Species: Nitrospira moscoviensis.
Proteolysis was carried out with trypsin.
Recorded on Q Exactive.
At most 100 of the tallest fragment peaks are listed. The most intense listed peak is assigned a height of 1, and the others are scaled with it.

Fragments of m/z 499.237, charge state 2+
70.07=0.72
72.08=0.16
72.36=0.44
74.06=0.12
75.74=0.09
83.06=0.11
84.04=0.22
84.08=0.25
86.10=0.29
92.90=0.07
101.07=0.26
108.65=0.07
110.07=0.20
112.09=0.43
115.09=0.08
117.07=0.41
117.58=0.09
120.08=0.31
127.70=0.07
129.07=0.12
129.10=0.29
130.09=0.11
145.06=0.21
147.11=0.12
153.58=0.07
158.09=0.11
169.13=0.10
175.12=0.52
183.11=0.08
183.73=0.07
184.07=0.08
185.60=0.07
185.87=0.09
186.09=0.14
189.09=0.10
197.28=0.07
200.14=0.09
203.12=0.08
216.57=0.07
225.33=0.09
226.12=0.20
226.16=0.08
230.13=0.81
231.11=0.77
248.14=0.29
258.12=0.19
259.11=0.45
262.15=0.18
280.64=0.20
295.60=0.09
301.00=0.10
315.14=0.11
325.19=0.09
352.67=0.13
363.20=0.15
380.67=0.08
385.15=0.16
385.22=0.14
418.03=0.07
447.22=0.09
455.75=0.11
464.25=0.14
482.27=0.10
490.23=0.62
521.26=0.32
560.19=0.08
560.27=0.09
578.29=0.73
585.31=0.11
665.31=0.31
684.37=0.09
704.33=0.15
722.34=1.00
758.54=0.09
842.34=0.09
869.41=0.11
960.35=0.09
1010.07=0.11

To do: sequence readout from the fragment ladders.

Precursor m/z 499.237 at 2+ works out to 996.459 Da neutral mass.

y series, C-terminal residue first, counted from water plus a proton (19.018):
y1 175.12: +156.10 = R
y2 262.15: +87.03 = S
y3 363.20: +101.05 = T
y4 464.25: +101.05 = T
y5 521.26: +57.01 = G
y6 578.29: +57.03 = G
y7 665.31: +87.02 = S
y8 722.34: +57.03 = G
y9 869.41: +147.07 = F
MH+ minus the last y ion: 128.06 = Q

The peptide comes out as QFGSGGTTSR, calculated mass 996.462 Da.

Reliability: secure
Peak labels:
* 74.06 = imm(T)
* 84.04 = imm(Q-NH3)
* 101.07 = a1
* 112.09 = imm(R-NH3)
* 117.07 = GS-CO internal
* 120.08 = imm(F)
* 145.06 = GS internal
* 158.09 = y1-NH3
* 175.12 = y1
* 189.09 = TS internal
* 248.14 = a2
* 258.12 = b2-H2O
* 259.11 = b2-NH3
* 262.15 = y2
* 280.64 = y6-H2O 2+
* 315.14 = b3-H2O
* 352.67 = y8-H2O 2+
* 363.20 = y3
* 447.22 = y4-NH3
* 464.25 = y4
* 490.23 = parent-H2O 2+
* 521.26 = y5
* 560.27 = y6-H2O
* 578.29 = y6
* 665.31 = y7
* 704.33 = y8-H2O
* 722.34 = y8
* 869.41 = y9